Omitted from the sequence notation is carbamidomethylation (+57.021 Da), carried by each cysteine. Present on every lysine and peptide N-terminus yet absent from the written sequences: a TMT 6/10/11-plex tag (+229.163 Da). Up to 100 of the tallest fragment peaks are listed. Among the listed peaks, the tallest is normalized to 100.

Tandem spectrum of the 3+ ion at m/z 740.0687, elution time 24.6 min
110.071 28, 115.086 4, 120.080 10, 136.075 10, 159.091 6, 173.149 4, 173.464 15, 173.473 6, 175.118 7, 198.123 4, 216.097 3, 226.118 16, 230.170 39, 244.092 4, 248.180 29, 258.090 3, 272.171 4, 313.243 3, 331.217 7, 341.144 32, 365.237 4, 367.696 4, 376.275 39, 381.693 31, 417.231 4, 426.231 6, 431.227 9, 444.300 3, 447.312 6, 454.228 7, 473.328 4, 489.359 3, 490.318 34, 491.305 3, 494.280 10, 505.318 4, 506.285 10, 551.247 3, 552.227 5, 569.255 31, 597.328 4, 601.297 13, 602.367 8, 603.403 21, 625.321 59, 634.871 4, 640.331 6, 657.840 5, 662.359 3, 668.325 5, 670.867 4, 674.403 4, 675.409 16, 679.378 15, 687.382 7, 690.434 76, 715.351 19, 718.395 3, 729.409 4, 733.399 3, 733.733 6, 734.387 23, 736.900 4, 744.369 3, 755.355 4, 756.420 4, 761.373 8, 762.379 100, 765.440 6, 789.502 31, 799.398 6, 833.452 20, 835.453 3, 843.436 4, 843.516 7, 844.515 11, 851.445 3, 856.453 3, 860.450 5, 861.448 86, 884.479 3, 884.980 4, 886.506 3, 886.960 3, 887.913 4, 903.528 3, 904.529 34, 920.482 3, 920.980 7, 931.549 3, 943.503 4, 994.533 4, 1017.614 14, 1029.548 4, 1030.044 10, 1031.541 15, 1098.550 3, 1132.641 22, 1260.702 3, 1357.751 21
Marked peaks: immonium H at 110.071; immonium Y at 136.075; internal PQ-28 at 198.123; internal QD-28 at 216.097; internal PQ at 226.118; whole tag at 230.170; internal QD at 244.092; b1 at 331.217; internal PQD at 341.144; y1 at 376.275; b4^2+ at 381.693; b5^2+ at 431.227; internal PQDL at 454.228; y2 at 490.318; b2 at 494.280; internal PQDLD at 569.255; a3 at 597.328; b8^2+ at 601.297; y3 at 603.403; b3 at 625.321; b9^2+ at 657.840; internal PQDLDV at 668.325; y10-17^2+ at 670.867; y10^2+ at 679.378; y4 at 690.434; b10^2+ at 715.351; p-17^3+ at 734.387; b4-18 at 744.369; b4 at 762.379; y5 at 789.502; b12-18^2+ at 799.398; a5 at 833.452; b5-18 at 843.436; b5 at 861.448; y6 at 904.529; y7 at 1017.614; y8 at 1132.641; y9 at 1260.702; y10 at 1357.751
Peptide call: TYMHVPQDLDVSLNK - 99%
Mods: only the fixed ones
Theoretical neutral mass: 2217.1869 Da
Error: -1.2 ppm
Matched intensity: 72%
Bond coverage: 14 of 14
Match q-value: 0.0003
From protein: Uncharacterized protein (CTHT_0017830, G0S2N1)
Position in protein: 216-230
Protein's organism: Chaetomium thermophilum

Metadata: The sample is from Thermochaetoides thermophila. Sample conditions: strain: CGMCC 3.17990; material: mycelium; medium: CCM medium; time: 3 days growth; temperature: 30, 50 and 55 °C mixed in one TMT set; fraction: 6. The enzyme used for digestion was trypsin. How were the spectra acquired? On Q Exactive Plus, using HCD.